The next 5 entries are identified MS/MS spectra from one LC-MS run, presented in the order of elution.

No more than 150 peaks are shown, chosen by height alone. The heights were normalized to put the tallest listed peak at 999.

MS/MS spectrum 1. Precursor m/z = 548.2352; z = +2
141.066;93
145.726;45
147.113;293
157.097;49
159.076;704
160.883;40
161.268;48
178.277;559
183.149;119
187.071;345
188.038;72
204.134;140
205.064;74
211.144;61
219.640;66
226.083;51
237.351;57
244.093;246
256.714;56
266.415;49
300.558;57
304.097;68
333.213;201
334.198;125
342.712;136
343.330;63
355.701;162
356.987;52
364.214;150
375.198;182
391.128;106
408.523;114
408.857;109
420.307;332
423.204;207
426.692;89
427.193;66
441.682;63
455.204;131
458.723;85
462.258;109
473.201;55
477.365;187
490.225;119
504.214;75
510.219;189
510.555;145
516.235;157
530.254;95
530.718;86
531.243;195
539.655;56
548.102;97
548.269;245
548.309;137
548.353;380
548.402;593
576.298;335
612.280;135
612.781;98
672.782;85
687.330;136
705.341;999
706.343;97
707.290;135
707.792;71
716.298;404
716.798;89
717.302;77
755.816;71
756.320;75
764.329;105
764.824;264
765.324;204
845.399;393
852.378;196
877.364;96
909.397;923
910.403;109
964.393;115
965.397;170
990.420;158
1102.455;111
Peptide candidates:
1. DAGM[+15.9949]ENESVK (0.99)
Precursor mass error: +0.8 ppm | Intensity explained: 42% | Cleavages seen: 7 of 9 | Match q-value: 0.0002 | Source protein: Leucine zipper protein 1 (LUZP1, Q86V48)
Ions assigned: y_6 (705.341), y_8 (909.397), a_2 (159.076), y_8-CH4SO (845.399), b_2 (187.071), y_5 (576.298), y_1 (147.113), b_3 (244.093), y_8-CH4SO^2 (423.204), y_3 (333.213), y_7 (852.378), parent-CH4SO^2 (516.235), y_6-H2O (687.330), y_8^2 (455.204), y_4 (462.258), y_8 iso1 (910.403), b_4 (391.128), y_6 iso1 (706.343), y_7^2 (426.692), int. GM[+15.9949] (205.064), y_7^2 iso1 (427.193), b_3-H2O (226.083)

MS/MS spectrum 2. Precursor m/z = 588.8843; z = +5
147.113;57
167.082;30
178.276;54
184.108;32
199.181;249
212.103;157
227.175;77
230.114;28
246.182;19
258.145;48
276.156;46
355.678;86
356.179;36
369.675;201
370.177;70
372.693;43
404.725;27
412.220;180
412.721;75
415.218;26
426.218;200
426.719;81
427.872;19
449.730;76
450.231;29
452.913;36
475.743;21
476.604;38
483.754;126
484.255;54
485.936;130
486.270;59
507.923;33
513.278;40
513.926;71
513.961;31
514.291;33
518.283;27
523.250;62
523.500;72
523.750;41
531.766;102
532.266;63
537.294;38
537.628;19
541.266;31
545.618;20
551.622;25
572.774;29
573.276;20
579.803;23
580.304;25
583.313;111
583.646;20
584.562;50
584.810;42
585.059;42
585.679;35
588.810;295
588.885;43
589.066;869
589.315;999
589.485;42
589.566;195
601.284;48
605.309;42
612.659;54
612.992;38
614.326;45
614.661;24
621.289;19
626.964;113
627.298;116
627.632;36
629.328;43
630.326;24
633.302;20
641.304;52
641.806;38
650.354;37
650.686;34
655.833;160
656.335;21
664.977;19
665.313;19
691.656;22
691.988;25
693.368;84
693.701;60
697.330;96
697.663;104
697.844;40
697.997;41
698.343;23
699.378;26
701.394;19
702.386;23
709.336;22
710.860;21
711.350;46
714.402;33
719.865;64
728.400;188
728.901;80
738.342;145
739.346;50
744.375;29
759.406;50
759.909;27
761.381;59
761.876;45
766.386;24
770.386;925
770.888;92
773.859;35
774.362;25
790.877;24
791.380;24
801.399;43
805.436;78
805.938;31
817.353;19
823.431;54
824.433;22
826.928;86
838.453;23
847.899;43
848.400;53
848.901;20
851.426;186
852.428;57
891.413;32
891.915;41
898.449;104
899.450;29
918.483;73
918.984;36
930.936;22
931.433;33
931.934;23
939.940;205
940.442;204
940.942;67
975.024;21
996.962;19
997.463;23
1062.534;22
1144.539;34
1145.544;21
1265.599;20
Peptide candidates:
1. YSGRHHIPNPSNGELHSQYHGYYVK (0.99)
Precursor mass error: -0.0 ppm | Intensity explained: 30% | Cleavages seen: 16 of 24 | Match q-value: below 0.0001 | Source protein: Junctophilin-1 (JPH1, Q9HDC5)
Ions assigned: y_16^2 (939.940), y_16^2 iso1 (940.442), b_6^2 (369.675), b_7^2 (426.218), b_7 (851.426), b_6 (738.342), y_16^3 iso1 (627.298), y_16^3 (626.964), y_18^3 iso1 (697.663), b_9^2 (531.766), y_18^3 (697.330), b_7^2 iso1 (426.719), b_6^2 iso1 (370.177), y_16^2 iso2 (940.942), b_9^2 iso1 (532.266), b_9-NH3^2 (523.250), b_7 iso1 (852.428), y_1 (147.113), a_7 (823.431), y_14^2 iso1 (848.400), y_10^2 (641.304), b_6 iso1 (739.346), b_5 (601.284), y_14^2 (847.899), y_5 (629.328), parent^5 (588.885), y_18^3 iso2 (697.997), y_15^2 iso1 (891.915), b_9-NH3^2 iso1 (523.750), y_11^2 (697.844), y_10^2 iso1 (641.806), y_16^3 iso2 (627.632), b_14^2 (773.859), y_9 (1144.539), y_16-NH3^2 (931.433), y_15^2 (891.413), y_9^2 (572.774), b_14^2 iso1 (774.362), y_13^2 iso1 (791.380), y_13^2 (790.877), y_6 (766.386), y_5 iso1 (630.326), y_16-NH3^2 iso1 (931.934), y_17^2 iso1 (997.463), y_11^2 iso1 (698.343), b_13^2 (709.336), y_16-H2O^2 (930.936), a_7 iso1 (824.433), y_9 iso1 (1145.544), y_14^2 iso2 (848.901), y_9^2 iso1 (573.276), y_17^3 (664.977), y_10^3 (427.872), y_17^3 iso1 (665.313), y_17^2 (996.962), y_2 (246.182)

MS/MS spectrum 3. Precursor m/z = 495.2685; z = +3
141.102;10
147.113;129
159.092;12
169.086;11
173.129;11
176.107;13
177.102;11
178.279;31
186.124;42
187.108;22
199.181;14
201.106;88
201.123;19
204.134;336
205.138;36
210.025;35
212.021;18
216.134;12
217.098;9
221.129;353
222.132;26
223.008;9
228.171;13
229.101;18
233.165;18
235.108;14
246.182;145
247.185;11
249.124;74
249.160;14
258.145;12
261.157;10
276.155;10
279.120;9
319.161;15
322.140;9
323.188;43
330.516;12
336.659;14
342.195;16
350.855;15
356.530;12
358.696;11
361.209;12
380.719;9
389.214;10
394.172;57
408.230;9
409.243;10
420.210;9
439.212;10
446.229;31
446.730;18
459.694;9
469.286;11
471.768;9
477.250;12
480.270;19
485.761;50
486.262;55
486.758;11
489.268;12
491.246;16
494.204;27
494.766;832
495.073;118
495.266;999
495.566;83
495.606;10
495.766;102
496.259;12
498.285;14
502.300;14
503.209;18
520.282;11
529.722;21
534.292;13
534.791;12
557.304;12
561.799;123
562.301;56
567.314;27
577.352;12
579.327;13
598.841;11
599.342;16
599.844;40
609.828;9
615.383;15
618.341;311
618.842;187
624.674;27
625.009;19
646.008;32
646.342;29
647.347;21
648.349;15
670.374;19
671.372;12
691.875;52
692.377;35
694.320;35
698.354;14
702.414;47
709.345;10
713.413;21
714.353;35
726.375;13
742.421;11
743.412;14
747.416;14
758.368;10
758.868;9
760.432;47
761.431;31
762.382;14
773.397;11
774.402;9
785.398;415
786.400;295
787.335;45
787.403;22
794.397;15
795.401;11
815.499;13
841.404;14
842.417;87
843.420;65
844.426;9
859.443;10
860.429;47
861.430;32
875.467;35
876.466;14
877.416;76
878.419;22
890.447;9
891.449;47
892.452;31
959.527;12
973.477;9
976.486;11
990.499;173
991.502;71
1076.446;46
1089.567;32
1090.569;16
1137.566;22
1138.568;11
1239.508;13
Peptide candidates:
1. TFLYSRQVQDVK (0.99)
Precursor mass error: +0.4 ppm | Intensity explained: 34% | Cleavages seen: 8 of 11 | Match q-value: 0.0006 | Source protein: Isoform 2 of HBS1-like protein (HBS1L, Q9Y450-2)
Ions assigned: parent^3 (495.266), a_2 (221.129), y_10^2 (618.341), y_10^2 iso1 (618.842), y_2 (246.182), y_1 (147.113), y_9^2 (561.799), b_2 (249.124), y_9^2 iso1 (562.301), y_11^2 (691.875), y_11^2 iso1 (692.377), a_2 iso1 (222.132), y_8^2 (480.270), y_2-H2O (228.171), y_3 (361.209), y_4 (489.268), y_8 (959.527), y_2 iso1 (247.185), y_10-NH3^2 (609.828)

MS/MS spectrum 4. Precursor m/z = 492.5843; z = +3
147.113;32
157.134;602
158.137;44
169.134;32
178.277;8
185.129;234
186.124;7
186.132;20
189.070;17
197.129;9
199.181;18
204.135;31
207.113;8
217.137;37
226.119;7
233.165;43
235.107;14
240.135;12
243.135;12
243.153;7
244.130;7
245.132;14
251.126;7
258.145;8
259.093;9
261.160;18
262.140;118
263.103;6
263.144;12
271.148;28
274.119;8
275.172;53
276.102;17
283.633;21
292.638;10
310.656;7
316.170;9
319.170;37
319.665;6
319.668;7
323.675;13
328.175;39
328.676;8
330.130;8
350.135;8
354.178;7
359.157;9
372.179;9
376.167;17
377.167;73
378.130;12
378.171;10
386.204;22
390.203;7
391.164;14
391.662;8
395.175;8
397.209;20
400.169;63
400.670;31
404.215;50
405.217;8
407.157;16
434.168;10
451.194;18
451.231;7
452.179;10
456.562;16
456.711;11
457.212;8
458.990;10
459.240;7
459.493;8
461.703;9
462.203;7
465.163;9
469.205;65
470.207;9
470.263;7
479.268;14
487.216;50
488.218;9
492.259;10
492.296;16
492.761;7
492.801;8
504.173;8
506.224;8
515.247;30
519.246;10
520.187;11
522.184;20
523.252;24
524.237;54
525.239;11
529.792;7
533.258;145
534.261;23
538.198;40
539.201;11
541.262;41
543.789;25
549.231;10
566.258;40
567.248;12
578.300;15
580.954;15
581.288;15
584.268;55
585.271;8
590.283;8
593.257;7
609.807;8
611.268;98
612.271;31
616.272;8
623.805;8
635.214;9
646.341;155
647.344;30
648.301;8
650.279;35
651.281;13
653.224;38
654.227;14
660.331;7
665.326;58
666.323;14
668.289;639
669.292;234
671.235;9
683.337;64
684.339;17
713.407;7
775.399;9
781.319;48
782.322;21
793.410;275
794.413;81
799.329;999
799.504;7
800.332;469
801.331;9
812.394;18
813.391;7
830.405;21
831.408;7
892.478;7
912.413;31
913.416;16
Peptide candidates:
1. EKNDPVFLEEAGK (0.99)
Precursor mass error: +0.5 ppm | Intensity explained: 24% | Cleavages seen: 10 of 12 | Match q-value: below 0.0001 | Source protein: Fanconi anemia group J protein (BRIP1, Q9BX63)
Ions assigned: y_7 (793.410), y_6 (646.341), y_5 (533.258), y_7 iso1 (794.413), b_4-H2O (469.205), b_6 (683.337), b_12^2 (665.326), b_5 (584.268), y_3 (275.172), y_4 (404.215), b_4 (487.216), b_5-H2O (566.258), y_1 (147.113), y_2 (204.135), y_6 iso1 (647.344), y_5-H2O (515.247), y_5 iso1 (534.261), y_4-H2O (386.204), b_5-H2O^2 (283.633), b_7 (830.405), y_7^2 (397.209), b_7-H2O (812.394), b_6 iso1 (684.339), b_4-H2O^2 (235.107), y_6^2 (323.675), b_2-H2O (240.135), b_5-NH3 (567.248), b_5^2 (292.638), int. FLEE (519.246), b_4-H2O iso1 (470.207), y_7-H2O (775.399), b_4 iso1 (488.218), int. LEE (372.179), int. EEA (330.130), y_4 iso1 (405.217), y_11^2 (609.807), b_5 iso1 (585.271), b_2 (258.145), y_8 (892.478), b_7-H2O iso1 (813.391), y_2-H2O (186.124), int. FLE (390.203), b_7 iso1 (831.408), b_3-H2O (354.178)
Likely co-fragmented peptide: ALMGSFDDK/2 at m/z 492.23, with b_2 (185.129), y_2 (262.140), b_3 (316.170), y_3 (377.167), y_4 (524.237), y_5 (611.268), y_6 (668.289), y_7 (799.329), y_8 (912.413)

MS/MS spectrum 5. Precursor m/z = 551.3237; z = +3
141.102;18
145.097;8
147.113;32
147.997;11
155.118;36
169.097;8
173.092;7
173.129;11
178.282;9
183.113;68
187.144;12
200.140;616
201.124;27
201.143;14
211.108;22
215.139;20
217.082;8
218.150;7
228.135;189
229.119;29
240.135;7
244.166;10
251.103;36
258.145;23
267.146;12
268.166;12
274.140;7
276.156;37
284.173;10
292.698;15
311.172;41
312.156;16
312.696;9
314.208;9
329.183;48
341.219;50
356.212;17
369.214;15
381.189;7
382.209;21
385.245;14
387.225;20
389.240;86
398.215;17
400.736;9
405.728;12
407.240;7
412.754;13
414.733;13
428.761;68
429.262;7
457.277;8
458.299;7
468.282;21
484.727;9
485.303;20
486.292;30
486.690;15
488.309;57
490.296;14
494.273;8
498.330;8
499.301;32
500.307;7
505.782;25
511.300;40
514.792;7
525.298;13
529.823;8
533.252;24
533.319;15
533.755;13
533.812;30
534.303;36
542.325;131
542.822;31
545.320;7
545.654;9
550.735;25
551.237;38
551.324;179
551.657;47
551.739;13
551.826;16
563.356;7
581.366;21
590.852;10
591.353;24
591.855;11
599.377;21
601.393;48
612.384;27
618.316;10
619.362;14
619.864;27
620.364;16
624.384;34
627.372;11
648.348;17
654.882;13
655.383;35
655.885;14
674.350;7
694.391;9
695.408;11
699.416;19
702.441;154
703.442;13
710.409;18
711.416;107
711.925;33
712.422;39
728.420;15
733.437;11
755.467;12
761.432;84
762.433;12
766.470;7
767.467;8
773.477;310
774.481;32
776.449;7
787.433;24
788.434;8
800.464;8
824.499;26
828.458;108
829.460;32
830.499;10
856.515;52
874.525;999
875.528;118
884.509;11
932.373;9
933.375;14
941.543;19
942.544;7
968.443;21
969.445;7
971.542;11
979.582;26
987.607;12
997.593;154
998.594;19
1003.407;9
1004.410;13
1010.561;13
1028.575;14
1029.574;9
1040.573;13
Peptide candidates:
1. TQRLISELSLLNHK (0.90)
Precursor mass error: +4.6 ppm | Intensity explained: 17% | Cleavages seen: 10 of 13 | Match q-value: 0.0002
Ions assigned: parent^3 (551.324), b_7 (828.458), y_6 (711.416), parent^3 iso1 (551.657), y_4 (511.300), y_6 iso1 (712.422), y_5 (624.384), b_4 (499.301), y_1 (147.113), b_7 iso1 (829.460), b_5 (612.384), y_7 (824.499), b_9-H2O^2 (505.782), b_8 (941.543), b_6 (699.416), y_3 (398.215), y_6^2 (356.212), b_9 (1028.575), b_11-NH3^2 (619.362), b_7^2 (414.733), y_7^2 (412.754), y_9 (1040.573), b_9-H2O (1010.561), y_2-NH3 (267.146), b_7-H2O^2 (405.728), y_2 (284.173), parent-H2O^3 iso1 (545.654), y_5^2 (312.696), b_9 iso1 (1029.574), y_6-NH3 (694.391), a_7 (800.464), y_4-NH3 (494.273), b_9^2 (514.792), parent-H2O^3 (545.320), b_4 iso1 (500.307), y_3-NH3 (381.189), b_8 iso1 (942.544)
Likely co-fragmented peptide: NLTATLVLEK/2 at m/z 551.33, with b_2 (228.135), y_2 (276.156), b_3 (329.183), y_3 (389.240), y_4 (488.309), y_5 (601.393), y_6 (702.441), y_7 (773.477), y_8 (874.525), y_9 (987.607)

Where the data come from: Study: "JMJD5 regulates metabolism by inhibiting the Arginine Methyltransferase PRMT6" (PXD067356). Species listed for the study: Homo sapiens and Mus musculus. PAC digest on HILIC beads (KingFisher) with trypsin; nanoLC on 25 cm Aurora C18 column, 70 min gradient; Orbitrap Fusion Lumos, DIA mode (45 windows). Digestion: trypsin. Note that the data were acquired on Orbitrap Fusion Lumos with HCD fragmentation.